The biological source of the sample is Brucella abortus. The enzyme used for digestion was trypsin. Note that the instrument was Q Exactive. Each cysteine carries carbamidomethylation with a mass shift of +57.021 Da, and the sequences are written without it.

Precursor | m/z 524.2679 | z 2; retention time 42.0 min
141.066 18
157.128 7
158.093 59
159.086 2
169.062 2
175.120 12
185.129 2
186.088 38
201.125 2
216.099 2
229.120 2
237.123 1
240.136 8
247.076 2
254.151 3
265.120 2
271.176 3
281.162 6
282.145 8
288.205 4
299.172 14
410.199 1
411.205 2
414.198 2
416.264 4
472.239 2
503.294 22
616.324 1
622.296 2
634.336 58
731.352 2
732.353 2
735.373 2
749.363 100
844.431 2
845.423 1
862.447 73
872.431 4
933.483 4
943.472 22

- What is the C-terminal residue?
  The residue is arginine (R).

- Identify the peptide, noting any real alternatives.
  #1 NALDMSQLR 99%

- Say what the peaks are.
  y(1) +R 175.120
y(2) +L 288.205
y(3) +Q 416.264
y(4) +S 503.294
y(5) +M 634.336
y(6) +D 749.363
y(7) +L 862.447
y(8) +A 933.483
b(2) +NA 186.088
b(3) +L 299.172
b(4) +D 414.198
y(5)-18 616.324
y(6)-18 731.352
y(7)-18 844.431
y(7)-17 845.423
b(2)-17 169.062
b(3)-18 281.162
b(3)-17 282.145
a(2) 158.093
a(3) 271.176
int(AL) 185.129
int(LD-28) 201.125
int(SQ) 216.099
int(LD) 229.120
int(DM) 247.076

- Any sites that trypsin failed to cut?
  No, none.

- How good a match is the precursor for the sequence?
  Referenced to the computed m/z of 524.2662, the error is +3.2 ppm.